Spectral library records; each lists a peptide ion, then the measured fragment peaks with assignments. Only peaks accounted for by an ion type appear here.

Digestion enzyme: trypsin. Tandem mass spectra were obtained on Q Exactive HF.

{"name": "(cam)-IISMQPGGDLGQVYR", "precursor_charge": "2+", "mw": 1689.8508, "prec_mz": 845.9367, "mz": [136.076,143.118,155.082,173.129,175.120,191.085,201.124,219.080,226.119,230.078,256.202,260.107,284.197,327.131,338.183,343.162,347.140,353.219,371.230,437.252,484.260,531.277,586.300,622.334,735.417,850.443,964.490,1043.524,1044.518,1061.539,1171.599,1172.576,1189.596,1320.641,1390.639,1407.671,1520.745], "intensity": [95,1000,27,18,87,41,41,39,24,24,810,23,254,27,34,78,25,324,236,27,76,32,33,47,189,17,61,21,41,885,27,84,96,76,36,313,29], "ann": ["imm. Y","a1","PG internal","IS-CO internal","y1","SM-CO internal","IS internal","SM internal","QP internal","GGD internal","a2","MQ internal","b2","PGGD internal","y2","GGDL internal","SMQ internal","b3-H2O","b3","y3","b4-H2O","y10 2+","y11-H2O 2+","y5","y6","y7","y9","y10-H2O","y10-NH3","y10","y11-H2O","y11-NH3","y11","y12","y13-NH3","y13","y14"]}
P(correct): 85%